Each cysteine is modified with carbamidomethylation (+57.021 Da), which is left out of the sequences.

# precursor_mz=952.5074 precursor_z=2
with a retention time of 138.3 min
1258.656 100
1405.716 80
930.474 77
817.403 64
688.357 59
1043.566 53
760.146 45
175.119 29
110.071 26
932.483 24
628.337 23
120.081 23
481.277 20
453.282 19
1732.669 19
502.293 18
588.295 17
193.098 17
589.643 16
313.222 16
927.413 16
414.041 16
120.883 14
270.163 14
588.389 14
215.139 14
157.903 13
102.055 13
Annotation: y1 +R at 175.119, y4 +DIV at 502.293, y6 +GE at 688.357, y7 +Q(+0.98) at 817.403, y8 +L at 930.474, y9 +I at 1043.566, y11 +SQ at 1258.656, y12 +F at 1405.716, b6-H2O at 481.277, b7-H2O at 628.337, internal TL at 215.139, imm. E at 102.055, imm. F at 120.081
Peptide candidates:
* GTLGGLFSQILQ(+0.98)GEDIVR - 0.90
Mods: deamidation on Q12
Chemical formula: C84H138N22O28
Precursor error: -2.5 ppm
Matched intensity: 67%
Backbone bonds with an ion: 8 of 17
Protein match: Apoptosis inhibitor 5 (Api5, O35841)
Residues: 131-148
Taxon: Mus musculus
Measured neutral mass: 1903.000 Da
Residues the ladder does not order: G1-L6, S8-Q9, G13-E14, D15-V17

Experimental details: Material from Mus musculus was analysed. Recorded for this sample: strain: E14 embryonic stem cells; material: nuclear extract; genotype: endogenous N-terminal FLAG-HA-tagged Kat6b; treatment: FLAG affinity purification, bait KAT6B; extract: anti-FLAG pull-down eluate, in-gel trypsin digest. Digestion was done with trypsin. The instrument in this experiment was Orbitrap Fusion Lumos; ions were fragmented by HCD.